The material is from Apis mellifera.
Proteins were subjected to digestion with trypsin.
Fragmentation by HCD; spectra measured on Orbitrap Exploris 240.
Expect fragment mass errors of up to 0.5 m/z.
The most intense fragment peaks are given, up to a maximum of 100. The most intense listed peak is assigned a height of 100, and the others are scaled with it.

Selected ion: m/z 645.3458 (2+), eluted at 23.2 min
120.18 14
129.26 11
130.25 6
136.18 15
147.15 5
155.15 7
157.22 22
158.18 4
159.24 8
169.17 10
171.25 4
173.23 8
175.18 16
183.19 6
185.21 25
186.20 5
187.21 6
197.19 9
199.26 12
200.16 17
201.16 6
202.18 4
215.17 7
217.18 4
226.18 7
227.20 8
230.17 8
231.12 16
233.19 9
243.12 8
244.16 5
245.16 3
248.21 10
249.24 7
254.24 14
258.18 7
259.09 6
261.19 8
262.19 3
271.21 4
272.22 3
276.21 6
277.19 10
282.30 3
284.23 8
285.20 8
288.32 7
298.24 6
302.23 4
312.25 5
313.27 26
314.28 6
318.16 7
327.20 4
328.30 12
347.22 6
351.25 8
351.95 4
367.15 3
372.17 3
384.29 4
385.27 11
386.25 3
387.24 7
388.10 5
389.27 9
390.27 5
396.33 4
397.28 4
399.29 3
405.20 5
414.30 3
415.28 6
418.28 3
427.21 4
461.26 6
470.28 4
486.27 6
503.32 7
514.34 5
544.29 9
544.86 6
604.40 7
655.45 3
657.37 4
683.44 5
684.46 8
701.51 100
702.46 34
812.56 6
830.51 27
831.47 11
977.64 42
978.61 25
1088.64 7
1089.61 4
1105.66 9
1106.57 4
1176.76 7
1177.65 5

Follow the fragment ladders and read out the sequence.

The neutral mass is 1288.677 Da for the 2+ precursor at m/z 645.3458.

The y ladder begins at 19.018 (water plus a proton) and is read from the C-terminus:
y1 175.18: +156.16 = R
y2 288.32: +113.14 = L/I
y3 389.27: +100.95 = T
y4 503.32: +114.05 = N
y5 604.40: +101.08 = T
y6 701.51: +97.11 = P
y7 830.51: +129.00 = E
y8 977.64: +147.13 = F
y9 1105.66: +128.02 = K/Q
y10 1176.76: +71.10 = A
From the end of the y ladder to the whole peptide (MH+): 112.92 = L/I

For the b series, read from the N-terminus and start from a proton (1.007):
b2 185.21: +184.20 = a gap that could be A + L/I, or P + S
b3 313.27: +128.06 = K/Q

The matched peptide is IAQFEPTNTLR, calculated mass 1288.678 Da. These steps cannot tell L from I or K from Q.

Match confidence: 99%
Peak labels:
mz,ion
120.18,imm. F
157.22,a2 or y1-18
175.18,y1
185.21,b2
271.21,y2-17
288.32,y2
313.27,b3
351.25,y6^2
389.27,y3
503.32,y4
604.40,y5
683.44,y6-18
684.46,y6-17
701.51,y6
702.46,y6 isotope
812.56,y7-18
830.51,y7
831.47,y7 isotope
977.64,y8
978.61,y8 isotope
1088.64,y9-17
1089.61,y9-17 isotope
1105.66,y9
1106.57,y9 isotope
1176.76,y10
1177.65,y10 isotope